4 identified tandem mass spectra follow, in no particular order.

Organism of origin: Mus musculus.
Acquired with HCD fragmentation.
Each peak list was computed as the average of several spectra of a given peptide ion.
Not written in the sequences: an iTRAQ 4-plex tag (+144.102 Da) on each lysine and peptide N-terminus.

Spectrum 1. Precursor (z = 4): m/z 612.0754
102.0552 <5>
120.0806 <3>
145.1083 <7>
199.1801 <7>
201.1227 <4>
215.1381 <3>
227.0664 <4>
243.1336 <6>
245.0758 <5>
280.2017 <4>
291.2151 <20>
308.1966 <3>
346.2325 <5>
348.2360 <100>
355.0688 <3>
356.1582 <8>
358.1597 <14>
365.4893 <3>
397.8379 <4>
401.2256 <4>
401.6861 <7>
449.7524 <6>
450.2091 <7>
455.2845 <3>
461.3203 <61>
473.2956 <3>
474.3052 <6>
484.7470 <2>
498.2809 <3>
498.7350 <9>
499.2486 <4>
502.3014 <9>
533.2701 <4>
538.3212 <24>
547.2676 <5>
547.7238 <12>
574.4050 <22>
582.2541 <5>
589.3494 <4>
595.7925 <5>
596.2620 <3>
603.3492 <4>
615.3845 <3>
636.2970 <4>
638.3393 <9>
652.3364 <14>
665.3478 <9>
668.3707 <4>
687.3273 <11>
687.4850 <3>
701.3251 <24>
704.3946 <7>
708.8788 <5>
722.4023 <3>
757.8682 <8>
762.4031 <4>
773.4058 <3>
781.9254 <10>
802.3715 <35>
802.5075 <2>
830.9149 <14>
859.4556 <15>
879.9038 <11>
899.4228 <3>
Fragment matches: 348.2360 (y(2)); 461.3203 (y(3)); 802.3715 (b(6)-H3PO4); 701.3251 (b(11)^2+); 538.3212 (b(4)-H3PO4); 574.4050 (y(4)); 291.2151 (y(1)); 830.9149 (b(14)-H3PO4^2+); 652.3364 (b(11)-H3PO4^2+); 358.1597 (internal LED); 879.9038 (b(14)^2+); 665.3478 (internal PPILED); 502.3014 (internal PPPPI); 757.8682 (b(12)^2+); 401.6861 (b(6)-H3PO4^2+); 145.1083 (tag ion); 243.1336 (internal LE); 547.2676 (b(9)-H3PO4^2+); 595.7925 (b(10)-H3PO4^2+); 245.0758 (internal ED); 102.0552 (E immonium); 708.8788 (b(12)-H3PO4^2+); 636.2970 (b(4)); 227.0664 (internal ED-H2O); 455.2845 (b(3)); 308.1966 (internal PPI); 596.2620 (b(9)^2+); 773.4058 (b(13)-H3PO4^2+); 215.1381 (internal LE-CO); 687.4850 (y(5)); 615.3845 (internal PPPPIL); 899.4228 (b(7)-H3PO4); 802.5075 (y(6))
Sequences that fit: {"GPRT[+79.9663]PS[+79.9663]PPPPILEDIILGK": "99%"}
Modified residues: phosphorylation on T4 and phosphorylation on S6 | Calculated monoisotopic mass: 2444.2725 Da | Bond coverage: 11 of 18 | Taxon: Mus musculus

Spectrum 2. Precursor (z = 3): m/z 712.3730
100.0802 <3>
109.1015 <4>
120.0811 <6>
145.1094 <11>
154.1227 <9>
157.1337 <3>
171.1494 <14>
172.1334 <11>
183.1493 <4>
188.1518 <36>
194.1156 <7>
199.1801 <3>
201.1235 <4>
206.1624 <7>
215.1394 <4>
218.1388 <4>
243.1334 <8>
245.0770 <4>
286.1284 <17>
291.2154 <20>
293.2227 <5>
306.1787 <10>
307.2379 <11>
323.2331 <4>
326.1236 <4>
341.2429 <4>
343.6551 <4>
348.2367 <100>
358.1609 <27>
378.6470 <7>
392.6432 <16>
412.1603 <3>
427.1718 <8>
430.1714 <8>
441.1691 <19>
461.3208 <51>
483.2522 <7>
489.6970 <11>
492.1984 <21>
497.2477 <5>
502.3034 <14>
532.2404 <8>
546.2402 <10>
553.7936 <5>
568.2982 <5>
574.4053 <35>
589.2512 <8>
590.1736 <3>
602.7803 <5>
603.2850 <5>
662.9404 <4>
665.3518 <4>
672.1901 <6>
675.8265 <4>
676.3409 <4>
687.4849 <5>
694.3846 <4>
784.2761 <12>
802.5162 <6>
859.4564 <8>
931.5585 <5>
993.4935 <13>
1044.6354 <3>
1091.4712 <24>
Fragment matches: 348.2367 (y(2)); 461.3208 (y(3)); 574.4053 (y(4)); 358.1609 (internal LED); 1091.4712 (b(8)); 492.1984 (b(3)-H3PO4); 291.2154 (y(1)); 502.3034 (internal PPPPI); 993.4935 (b(8)-H3PO4); 784.2761 (b(5)); 145.1094 (tag ion); 243.1334 (internal LE); 589.2512 (b(4)-H3PO4); 802.5162 (y(6)); 568.2982 (internal PILED); 931.5585 (y(7)); 687.4849 (y(5)); 665.3518 (internal PPILED); 326.1236 (b(1)); 245.0770 (internal ED); 215.1394 (internal LE-CO); 590.1736 (b(3)); 1044.6354 (y(8))
Sequences that fit: {"T[+79.9663]PS[+79.9663]PPPPILEDIILGK": "99%"}
Modified residues: phosphorylation on T1 and phosphorylation on S3 | Calculated monoisotopic mass: 2134.0972 Da | Bond coverage: 11 of 15 | Taxon: Mus musculus

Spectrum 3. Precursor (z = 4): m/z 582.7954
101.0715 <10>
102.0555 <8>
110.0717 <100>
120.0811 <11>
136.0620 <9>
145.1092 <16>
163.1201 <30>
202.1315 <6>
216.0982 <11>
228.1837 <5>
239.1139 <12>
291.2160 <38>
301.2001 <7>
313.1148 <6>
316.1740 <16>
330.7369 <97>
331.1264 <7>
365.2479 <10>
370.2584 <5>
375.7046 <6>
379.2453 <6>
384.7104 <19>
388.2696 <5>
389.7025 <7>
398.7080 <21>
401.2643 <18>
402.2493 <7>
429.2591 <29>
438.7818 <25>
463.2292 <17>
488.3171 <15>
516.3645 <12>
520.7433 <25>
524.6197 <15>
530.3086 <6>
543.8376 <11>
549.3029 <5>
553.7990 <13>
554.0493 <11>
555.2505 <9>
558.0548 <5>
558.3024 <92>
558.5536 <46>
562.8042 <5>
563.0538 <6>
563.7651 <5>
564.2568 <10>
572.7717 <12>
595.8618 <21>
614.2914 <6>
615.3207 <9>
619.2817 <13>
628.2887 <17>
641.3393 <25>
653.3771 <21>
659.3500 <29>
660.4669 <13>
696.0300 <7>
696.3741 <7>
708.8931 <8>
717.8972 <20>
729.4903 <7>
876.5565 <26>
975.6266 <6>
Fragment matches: 110.0717 (H immonium); 330.7369 (y(3)^2+); 558.3024 (b(4)); 291.2160 (y(1)); 659.3500 (b(5)); 429.2591 (b(3)); 876.5565 (y(5)-H3PO4); 520.7433 (b(8)^2+); 641.3393 (b(5)-H2O); 438.7818 (y(5)-H3PO4^2+); 653.3771 (y(9)-H3PO4^2+); 595.8618 (y(8)-H3PO4^2+); 398.7080 (b(6)^2+); 717.8972 (y(10)-H3PO4^2+); 401.2643 (a(3)); 628.2887 (b(10)^2+); 463.2292 (b(7)^2+); 145.1092 (tag ion); 316.1740 (b(2)); 488.3171 (y(6)-H3PO4^2+); 660.4669 (y(3)); 619.2817 (b(10)-H2O^2+); 239.1139 (internal TH); 216.0982 (internal SQ); 120.0811 (F immonium); 564.2568 (b(9)^2+); 101.0715 (Q immonium); 365.2479 (y(4)-H3PO4^2+); 555.2505 (b(9)-H2O^2+); 102.0555 (E immonium); 331.1264 (internal DSQ); 389.7025 (b(6)-H2O^2+); 729.4903 (y(4)-H3PO4); 530.3086 (a(4)); 975.6266 (y(6)-H3PO4); 202.1315 (b(1)); 313.1148 (internal DSQ-H2O); 370.2584 (internal PK)
Sequences that fit: {"GNLETHEDSQVFS[+79.9663]PKK": "99%"}
Modified residues: phosphorylation on S13 | Calculated monoisotopic mass: 2327.1524 Da | Bond coverage: 12 of 15 | Taxon: Mus musculus

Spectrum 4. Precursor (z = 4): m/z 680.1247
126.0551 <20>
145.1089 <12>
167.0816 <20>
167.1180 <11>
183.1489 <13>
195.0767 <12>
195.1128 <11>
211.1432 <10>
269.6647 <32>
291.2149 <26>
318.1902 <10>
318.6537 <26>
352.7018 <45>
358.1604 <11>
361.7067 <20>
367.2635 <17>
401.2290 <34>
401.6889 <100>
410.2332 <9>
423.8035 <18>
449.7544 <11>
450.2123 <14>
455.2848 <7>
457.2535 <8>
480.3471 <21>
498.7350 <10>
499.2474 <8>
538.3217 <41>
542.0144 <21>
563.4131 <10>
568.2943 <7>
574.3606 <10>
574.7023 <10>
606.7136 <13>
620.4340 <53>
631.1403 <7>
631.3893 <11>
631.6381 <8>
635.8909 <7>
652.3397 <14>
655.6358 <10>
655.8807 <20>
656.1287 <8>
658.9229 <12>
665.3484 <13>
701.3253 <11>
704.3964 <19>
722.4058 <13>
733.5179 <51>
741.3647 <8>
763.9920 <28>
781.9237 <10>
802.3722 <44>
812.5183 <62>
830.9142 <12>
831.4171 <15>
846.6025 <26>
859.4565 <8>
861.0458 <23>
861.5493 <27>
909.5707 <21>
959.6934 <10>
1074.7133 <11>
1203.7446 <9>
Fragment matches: 401.6889 (b(6)-H3PO4^2+); 812.5183 (y(12)^2+); 620.4340 (y(3)); 733.5179 (y(4)); 802.3722 (b(6)-H3PO4); 538.3217 (b(4)-H3PO4); 269.6647 (b(4)-H3PO4^2+); 763.9920 (y(11)^2+); 861.5493 (y(13)^2+ isotope); 318.6537 (b(4)^2+); 291.2149 (y(1)); 846.6025 (y(5)); 861.0458 (y(13)^2+); 542.0144 (y(12)^3+); 909.5707 (y(14)^2+); 480.3471 (y(6)^2+); 655.8807 (prec-H3PO4^4+ isotope); 423.8035 (y(5)^2+); 367.2635 (y(4)^2+); 831.4171 (b(14)-H3PO4^2+ isotope); 652.3397 (b(11)-H3PO4^2+); 450.2123 (b(7)-H3PO4^2+); 183.1489 (internal PI-CO); 606.7136 (y(14)^3+); 665.3484 (internal PPILED); 145.1089 (tag ion); 658.9229 (y(9)^2+); 830.9142 (b(14)-H3PO4^2+); 358.1604 (internal LED); 167.1180 (internal PP-CO); 1074.7133 (y(7)); 701.3253 (b(11)^2+); 195.1128 (internal PP); 959.6934 (y(6)); 563.4131 (y(2)); 655.6358 (prec-H3PO4^4+); 574.7023 (y(13)^3+ isotope); 574.3606 (y(13)^3+); 211.1432 (internal PI); 318.1902 (b(5)-H3PO4^2+); 1203.7446 (y(8)); 656.1287 (prec-H3PO4^4+ 2nd isotope); 455.2848 (b(3)); 568.2943 (internal PILED)
Sequences that fit: {"GPRT[+79.9663]PS[+79.9663]PPPPILEDIILGKK": "99%"}
Modified residues: phosphorylation on T4 and phosphorylation on S6 | Calculated monoisotopic mass: 2716.4695 Da | Bond coverage: 15 of 19 | Taxon: Mus musculus